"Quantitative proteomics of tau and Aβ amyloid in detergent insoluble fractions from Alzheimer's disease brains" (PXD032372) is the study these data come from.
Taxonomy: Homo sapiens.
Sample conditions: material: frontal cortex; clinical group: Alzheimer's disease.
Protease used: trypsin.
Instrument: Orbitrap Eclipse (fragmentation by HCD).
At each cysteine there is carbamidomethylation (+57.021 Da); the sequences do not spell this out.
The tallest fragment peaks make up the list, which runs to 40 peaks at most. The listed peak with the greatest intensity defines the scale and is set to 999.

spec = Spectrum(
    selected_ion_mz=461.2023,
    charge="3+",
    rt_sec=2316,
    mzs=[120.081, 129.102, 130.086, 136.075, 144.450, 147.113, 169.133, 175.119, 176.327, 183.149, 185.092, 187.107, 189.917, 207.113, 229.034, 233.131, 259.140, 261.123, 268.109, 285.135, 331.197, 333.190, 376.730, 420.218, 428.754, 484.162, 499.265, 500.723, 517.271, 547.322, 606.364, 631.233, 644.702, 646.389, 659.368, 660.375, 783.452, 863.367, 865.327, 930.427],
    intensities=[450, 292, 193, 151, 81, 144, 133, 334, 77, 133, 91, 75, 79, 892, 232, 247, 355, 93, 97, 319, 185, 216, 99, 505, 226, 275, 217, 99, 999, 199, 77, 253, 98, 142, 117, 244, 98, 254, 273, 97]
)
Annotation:
ion	m/z
y1 +R	175.119
y3 +AS	333.190
y4 +S	420.218
y5 +P	517.271
y5++	259.140
y8 +CAD	863.367
y9++ +H	500.723
b7	865.327
y5-H2O	499.265
a2	207.113
int. PS	185.092
int. FH	285.135
int. HCAD	484.162
imm F	120.081
Match: SFFHCADPSASR
Match confidence: very strong
Matched intensity: 58% | Cleavages seen: 6 of 11 | Protein match: Membrane-associated phosphatidylinositol transfer protein 3 (PITPNM3, Q9BZ71) | Species: Homo sapiens | Measured neutral mass: 1380.585 Da | Specificity: one end was not made by the enzyme | Order not fixed by the main ion series: S1-F3, C5-D7, A10-S11